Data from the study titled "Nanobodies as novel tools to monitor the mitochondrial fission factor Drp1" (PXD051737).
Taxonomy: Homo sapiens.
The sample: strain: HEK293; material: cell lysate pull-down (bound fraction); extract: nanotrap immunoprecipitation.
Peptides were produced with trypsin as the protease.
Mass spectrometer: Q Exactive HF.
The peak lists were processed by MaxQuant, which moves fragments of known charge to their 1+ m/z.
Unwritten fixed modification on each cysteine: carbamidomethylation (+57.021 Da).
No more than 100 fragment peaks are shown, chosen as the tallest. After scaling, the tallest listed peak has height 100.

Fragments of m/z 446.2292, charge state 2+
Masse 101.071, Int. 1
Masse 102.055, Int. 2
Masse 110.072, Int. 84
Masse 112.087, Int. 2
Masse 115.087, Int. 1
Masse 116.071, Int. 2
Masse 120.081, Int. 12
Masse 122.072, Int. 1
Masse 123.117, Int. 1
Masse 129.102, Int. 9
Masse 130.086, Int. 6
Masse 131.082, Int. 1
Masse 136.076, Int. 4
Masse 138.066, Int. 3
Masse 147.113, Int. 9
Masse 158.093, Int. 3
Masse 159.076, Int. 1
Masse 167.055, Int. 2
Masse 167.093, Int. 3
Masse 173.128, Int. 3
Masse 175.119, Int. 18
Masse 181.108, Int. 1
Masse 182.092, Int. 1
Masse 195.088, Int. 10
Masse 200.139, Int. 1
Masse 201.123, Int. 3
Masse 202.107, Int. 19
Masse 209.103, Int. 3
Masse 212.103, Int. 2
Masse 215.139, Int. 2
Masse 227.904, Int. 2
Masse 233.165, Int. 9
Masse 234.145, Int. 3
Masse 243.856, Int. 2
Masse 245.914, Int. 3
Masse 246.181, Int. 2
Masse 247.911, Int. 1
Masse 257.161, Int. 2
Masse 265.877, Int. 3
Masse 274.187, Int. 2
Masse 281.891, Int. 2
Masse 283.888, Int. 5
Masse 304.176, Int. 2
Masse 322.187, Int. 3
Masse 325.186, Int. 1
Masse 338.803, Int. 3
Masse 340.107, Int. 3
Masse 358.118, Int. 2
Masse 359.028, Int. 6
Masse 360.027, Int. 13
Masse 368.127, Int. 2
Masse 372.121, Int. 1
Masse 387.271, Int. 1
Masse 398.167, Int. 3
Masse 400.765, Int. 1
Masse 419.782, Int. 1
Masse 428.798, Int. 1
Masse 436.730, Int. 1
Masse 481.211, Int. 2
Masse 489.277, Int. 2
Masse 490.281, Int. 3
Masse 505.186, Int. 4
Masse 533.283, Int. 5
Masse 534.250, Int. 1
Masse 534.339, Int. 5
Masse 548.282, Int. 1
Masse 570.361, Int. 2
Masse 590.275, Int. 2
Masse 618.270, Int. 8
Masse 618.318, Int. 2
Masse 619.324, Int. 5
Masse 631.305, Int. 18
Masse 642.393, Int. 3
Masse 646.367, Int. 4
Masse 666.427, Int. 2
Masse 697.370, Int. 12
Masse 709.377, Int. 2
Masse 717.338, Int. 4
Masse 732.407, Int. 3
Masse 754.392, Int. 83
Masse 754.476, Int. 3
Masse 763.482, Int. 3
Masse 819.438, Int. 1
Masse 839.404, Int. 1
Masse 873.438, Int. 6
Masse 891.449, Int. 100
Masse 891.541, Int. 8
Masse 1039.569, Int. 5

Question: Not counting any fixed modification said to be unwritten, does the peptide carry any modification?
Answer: Affirmative: dioxidation on M3.

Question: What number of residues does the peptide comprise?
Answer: Residues: 7.

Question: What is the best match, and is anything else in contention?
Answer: HGM[Dioxidation]FLVR
Est. probability: 0.90

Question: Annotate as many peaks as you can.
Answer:
* 110.072 = H immonium
* 112.087 = R-NH3 immonium
* 120.081 = F immonium
* 158.093 = y1-NH3
* 167.093 = a2
* 175.119 = y1
* 195.088 = b2
* 257.161 = y2-NH3
* 274.187 = y2
* 340.107 = b3-H2O
* 358.118 = b3
* 368.127 = GM[Dioxidation]F internal
* 387.271 = y3
* 481.211 = GM[Dioxidation]FL internal
* 505.186 = b4
* 534.339 = y4
* 590.275 = a5
* 618.270 = b5
* 697.370 = y5
* 717.338 = b6
* 754.392 = y6
* 891.449 = precursor

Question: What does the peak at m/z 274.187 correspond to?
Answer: The signal at m/z 274.187 is annotated y2: the last 2 residues (VR), charge 1+.

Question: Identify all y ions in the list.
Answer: y1, y2, y3, y4, y5 and y6.

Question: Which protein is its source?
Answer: Crk-like protein (CRKL, P46109), residues 33 to 39.

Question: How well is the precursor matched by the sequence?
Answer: +0.7 ppm, based on a calculated m/z of 446.2289.